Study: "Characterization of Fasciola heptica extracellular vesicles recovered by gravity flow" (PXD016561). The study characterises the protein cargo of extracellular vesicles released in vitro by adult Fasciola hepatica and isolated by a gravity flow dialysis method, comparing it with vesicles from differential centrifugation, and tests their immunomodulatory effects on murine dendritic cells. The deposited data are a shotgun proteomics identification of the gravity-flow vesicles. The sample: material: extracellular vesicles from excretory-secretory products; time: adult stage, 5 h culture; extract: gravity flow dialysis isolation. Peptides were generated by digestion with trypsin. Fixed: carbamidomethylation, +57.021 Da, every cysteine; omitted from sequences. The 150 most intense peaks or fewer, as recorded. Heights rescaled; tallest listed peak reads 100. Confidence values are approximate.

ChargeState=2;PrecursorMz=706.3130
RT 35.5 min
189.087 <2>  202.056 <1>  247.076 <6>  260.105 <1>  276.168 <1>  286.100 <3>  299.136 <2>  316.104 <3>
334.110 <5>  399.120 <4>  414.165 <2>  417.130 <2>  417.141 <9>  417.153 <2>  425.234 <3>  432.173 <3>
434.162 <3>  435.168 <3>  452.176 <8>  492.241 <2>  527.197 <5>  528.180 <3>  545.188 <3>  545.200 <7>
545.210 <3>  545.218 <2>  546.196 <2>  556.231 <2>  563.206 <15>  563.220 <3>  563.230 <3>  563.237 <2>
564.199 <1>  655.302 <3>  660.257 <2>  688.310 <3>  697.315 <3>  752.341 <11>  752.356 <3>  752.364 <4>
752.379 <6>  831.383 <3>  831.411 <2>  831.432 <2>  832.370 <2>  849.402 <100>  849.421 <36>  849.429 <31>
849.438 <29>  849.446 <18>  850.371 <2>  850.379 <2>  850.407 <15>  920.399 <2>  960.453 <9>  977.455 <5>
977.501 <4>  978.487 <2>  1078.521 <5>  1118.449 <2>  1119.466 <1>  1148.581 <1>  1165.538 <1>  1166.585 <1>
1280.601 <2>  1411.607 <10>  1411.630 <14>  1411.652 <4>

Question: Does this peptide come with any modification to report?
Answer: The answer is no.

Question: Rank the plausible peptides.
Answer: MDSTQPPYSETR
Estimated confidence: confident
Other possibilities: nothing close

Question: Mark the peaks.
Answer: 849.402 y7+, 563.206 b5+, 1411.607 precursor+, 960.453 y8-NH3+, 417.141 b4-H2O+, 545.200 b5-H2O+, 247.076 b2+, 1078.521 y9+, 334.110 b3+, 977.455 y8+, 432.173 int. DSTQ, 697.315 precursor-H2O++, 655.302 y5+, 752.356 y6+, 831.411 y7-H2O+, 832.370 y7-NH3+, 492.241 y4+, 189.087 int. ST, 1118.449 b10-H2O+, 660.257 b6+, 920.399 b8+, 276.168 y2+, 1165.538 y10+

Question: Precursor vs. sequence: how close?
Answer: That is an error of +2.1 ppm, since the calculated m/z is 706.3115.

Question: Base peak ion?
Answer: For m/z 849.402, the assignment is y7+: the last 7 residues (PPYSETR), charge 1+.